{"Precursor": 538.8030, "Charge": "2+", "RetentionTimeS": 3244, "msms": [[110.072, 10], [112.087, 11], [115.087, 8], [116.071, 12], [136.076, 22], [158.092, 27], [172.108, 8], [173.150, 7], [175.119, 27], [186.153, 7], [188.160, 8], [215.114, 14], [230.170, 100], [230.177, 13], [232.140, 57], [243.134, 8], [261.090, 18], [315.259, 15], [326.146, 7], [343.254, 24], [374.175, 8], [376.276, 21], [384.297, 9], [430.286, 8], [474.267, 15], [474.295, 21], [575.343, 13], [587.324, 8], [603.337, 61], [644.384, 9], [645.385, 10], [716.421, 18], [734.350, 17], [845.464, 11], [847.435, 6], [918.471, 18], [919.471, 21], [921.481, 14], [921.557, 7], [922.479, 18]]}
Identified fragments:
y1 +R 175.119
y2 +G 232.140
y4 +LE 474.267
y6 +ME 734.350
b1 +[TMT6plex]-I 343.254
b2 +M 474.295
b3 +E 603.337
b4 +L 716.421
b5 +E 845.464
y1-17 158.092
y2-17 215.114
a1 315.259
a3 575.343
EL internal 243.134
ME internal 261.090
MEL internal 374.175
imm R-17 112.087
whole tag 230.170
Likeliest peptide: [TMT6plex]-IMELEGR
Assignment confidence: very strong, 99%
PTMs: a TMT 6/10/11-plex tag on the N-terminus
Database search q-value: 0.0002
Taxon: Homo sapiens
Neutral mass: 1075.591 Da
Order not fixed by the main ion series: none

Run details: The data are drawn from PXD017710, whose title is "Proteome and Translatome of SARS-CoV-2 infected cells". Sample origin: Homo sapiens. The sample: run type: fraction series; material: cells; fraction: 3. Digestion of the proteins employed trypsin. Spectra were recorded on Q Exactive HF using HCD fragmentation.